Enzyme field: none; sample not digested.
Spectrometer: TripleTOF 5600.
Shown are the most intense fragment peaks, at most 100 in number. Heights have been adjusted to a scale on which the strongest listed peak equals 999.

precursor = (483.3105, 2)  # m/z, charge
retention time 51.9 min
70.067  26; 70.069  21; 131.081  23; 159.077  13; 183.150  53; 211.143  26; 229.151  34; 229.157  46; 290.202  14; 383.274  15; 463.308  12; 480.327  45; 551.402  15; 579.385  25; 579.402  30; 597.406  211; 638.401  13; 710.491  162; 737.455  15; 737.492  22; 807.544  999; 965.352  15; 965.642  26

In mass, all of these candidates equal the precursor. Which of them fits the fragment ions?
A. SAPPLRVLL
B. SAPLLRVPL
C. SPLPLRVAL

Answer: B

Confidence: 99%
Peak labels:
229.157 y2
597.406 y5
710.491 y6
807.544 y7
159.077 b2
638.401 b6
737.455 b7
211.143 y2-H2O
131.081 a2
383.274 int LLR
480.327 int PLLR
70.067 P immonium